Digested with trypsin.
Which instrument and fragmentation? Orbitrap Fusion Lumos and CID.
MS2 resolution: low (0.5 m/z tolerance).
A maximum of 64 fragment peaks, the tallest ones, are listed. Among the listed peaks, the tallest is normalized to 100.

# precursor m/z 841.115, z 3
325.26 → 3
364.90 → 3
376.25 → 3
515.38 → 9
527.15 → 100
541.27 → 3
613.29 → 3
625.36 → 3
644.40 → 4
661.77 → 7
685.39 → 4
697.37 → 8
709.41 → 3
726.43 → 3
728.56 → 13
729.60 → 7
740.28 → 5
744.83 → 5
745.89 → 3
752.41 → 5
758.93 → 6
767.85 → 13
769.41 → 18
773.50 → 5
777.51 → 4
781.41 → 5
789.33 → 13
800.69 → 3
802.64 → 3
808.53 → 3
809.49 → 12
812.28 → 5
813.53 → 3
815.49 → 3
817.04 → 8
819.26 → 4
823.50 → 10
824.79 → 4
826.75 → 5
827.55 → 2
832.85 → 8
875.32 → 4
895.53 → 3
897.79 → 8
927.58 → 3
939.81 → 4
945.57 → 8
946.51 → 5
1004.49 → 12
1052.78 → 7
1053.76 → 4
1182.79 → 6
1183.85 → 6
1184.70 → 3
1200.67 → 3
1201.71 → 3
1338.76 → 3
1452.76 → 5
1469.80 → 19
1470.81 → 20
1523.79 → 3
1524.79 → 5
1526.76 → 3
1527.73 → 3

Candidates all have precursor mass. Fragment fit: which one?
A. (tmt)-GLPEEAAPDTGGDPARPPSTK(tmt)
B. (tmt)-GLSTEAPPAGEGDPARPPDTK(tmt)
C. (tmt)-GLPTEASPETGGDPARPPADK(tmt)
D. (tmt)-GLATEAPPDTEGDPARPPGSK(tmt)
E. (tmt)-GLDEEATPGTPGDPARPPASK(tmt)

Best fit: E
Number of matched b and y ions: 6 for A, 4 for B, 4 for C, 4 for D and 19 for E.

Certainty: confident
Fragment assignments: 728.56 y5+; 364.90 y5++; 527.15 y8++; 789.33 y14++; 939.81 y17++; 1004.49 y18++; 515.38 b3+; 644.40 b4+; 773.50 b5+; 945.57 b7+; 1200.67 b10+; 1469.80 b13+; 927.58 b7-H2O+; 726.43 b13-H2O++; 729.60 y5+ iso1; 946.51 b7+ iso1; 1470.81 b13+ iso1